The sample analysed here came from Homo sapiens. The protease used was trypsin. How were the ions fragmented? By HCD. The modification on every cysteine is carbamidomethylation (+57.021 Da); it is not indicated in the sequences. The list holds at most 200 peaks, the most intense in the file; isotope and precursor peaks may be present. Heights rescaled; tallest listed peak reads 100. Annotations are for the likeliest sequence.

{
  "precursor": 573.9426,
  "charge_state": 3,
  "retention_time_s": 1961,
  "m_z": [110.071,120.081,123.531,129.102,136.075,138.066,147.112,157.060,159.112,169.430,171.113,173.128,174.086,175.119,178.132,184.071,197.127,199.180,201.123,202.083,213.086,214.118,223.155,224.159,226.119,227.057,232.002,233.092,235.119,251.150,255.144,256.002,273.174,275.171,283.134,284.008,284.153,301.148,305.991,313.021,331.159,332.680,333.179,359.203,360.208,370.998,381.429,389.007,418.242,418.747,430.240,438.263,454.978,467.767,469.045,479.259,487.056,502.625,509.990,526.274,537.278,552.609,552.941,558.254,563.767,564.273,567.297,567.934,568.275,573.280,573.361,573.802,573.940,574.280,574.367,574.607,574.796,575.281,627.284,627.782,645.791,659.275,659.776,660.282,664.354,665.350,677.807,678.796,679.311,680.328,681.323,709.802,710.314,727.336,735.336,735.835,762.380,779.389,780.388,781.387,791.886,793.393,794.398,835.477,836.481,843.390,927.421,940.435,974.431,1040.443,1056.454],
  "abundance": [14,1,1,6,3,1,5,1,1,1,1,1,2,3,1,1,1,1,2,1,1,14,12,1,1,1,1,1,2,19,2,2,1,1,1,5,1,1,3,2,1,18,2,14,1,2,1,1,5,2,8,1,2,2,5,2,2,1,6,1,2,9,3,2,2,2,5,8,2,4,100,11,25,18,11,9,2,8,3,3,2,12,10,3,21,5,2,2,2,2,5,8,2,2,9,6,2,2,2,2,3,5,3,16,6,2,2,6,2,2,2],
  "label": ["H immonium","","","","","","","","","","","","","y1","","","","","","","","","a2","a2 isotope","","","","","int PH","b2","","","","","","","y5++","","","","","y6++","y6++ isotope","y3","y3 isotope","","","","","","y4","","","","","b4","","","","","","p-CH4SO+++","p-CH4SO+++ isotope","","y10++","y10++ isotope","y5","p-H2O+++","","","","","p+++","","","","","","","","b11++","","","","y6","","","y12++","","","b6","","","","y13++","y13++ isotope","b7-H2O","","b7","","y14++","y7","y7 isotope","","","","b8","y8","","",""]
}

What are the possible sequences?
HLLDDSVM(ox)EPHAPSR, high, 99%

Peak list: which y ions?
y1, y3, y4, y5, y6, y7, y8, y10, y12, y13 and y14.